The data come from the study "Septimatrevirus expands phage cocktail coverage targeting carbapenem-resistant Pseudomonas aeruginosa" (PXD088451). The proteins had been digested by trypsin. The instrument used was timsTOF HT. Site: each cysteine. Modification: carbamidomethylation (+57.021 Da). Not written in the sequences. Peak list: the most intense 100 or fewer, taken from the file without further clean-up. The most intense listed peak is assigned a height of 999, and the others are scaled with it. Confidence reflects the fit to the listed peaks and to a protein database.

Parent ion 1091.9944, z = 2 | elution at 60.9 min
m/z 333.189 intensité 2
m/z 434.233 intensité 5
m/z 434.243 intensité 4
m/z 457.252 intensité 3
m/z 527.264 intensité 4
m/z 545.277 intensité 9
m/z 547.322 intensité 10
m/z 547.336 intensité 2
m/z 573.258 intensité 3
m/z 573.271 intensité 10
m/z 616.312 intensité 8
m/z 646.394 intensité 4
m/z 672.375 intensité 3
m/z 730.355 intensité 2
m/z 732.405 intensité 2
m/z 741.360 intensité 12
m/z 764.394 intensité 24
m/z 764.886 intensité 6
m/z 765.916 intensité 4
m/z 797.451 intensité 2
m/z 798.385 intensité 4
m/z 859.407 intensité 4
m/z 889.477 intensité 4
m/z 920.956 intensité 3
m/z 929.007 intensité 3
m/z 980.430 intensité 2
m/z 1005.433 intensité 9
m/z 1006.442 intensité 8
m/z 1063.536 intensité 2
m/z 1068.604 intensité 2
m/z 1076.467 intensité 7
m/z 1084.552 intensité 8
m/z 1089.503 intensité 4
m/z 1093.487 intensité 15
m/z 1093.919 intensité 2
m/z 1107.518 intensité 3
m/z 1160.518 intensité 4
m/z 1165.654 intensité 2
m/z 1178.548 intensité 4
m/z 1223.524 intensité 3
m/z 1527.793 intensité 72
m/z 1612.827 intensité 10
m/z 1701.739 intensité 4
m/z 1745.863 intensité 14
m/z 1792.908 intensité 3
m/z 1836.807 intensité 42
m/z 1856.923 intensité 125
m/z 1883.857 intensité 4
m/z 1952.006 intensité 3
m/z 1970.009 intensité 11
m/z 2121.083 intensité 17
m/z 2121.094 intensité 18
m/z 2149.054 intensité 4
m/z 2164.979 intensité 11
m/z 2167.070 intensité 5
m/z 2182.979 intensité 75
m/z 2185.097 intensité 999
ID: unknown
Neutral mass: 2181.974 Da